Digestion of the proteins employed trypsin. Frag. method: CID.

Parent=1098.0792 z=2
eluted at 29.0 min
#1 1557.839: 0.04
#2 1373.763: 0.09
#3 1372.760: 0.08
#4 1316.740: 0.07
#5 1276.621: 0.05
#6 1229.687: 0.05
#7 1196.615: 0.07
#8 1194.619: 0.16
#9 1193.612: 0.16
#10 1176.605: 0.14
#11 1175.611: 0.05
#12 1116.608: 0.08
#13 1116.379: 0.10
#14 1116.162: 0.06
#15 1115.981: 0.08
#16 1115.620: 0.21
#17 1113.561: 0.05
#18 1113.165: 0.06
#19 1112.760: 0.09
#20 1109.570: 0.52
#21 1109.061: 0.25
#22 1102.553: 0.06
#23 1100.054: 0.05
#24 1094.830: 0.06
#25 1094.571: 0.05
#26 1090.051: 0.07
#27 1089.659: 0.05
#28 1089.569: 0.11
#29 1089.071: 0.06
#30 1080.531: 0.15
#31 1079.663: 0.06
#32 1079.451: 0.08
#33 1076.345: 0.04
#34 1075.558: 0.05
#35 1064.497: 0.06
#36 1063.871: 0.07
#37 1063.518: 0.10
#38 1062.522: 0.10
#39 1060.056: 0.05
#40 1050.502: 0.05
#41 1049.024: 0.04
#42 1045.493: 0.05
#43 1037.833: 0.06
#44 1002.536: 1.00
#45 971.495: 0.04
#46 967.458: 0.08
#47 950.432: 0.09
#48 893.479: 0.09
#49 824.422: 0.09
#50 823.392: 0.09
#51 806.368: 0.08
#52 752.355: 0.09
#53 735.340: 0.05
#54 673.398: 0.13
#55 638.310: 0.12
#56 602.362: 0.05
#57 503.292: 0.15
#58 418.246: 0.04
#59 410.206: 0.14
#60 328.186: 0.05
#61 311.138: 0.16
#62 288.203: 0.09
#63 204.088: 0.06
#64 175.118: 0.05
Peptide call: YFVLN[+0.9840]NAGSLIPTMAVSQLR (confidence 95%)
Mods: deamidation on N5
Precursor error: -0.8 ppm
Bonds covered: 13 of 19
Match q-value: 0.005
Precursor neutral mass: 2194.144 Da
Annotated peaks:
y1: 175.118
y2: 288.203
b2: 311.138
internal VLN[+0.9840]: 328.186
b3: 410.206
y4: 503.292
y5: 602.362
b5: 638.310
y6: 673.398
b6-NH3: 735.340
b6: 752.355
b7-NH3: 806.368
b7: 823.392
y17++: 893.479
b9-NH3: 950.432
b9: 967.458
y9: 1002.536
b10-H2O: 1062.522
b10-H2O M+1: 1063.518
b10: 1080.531
parent-H2O++: 1089.071
parent-NH3++: 1089.569
y10: 1115.620
b11-H2O: 1175.611
b11: 1193.612
b11 M+1: 1194.619
y13: 1372.760
y13 M+1: 1373.763
y15: 1557.839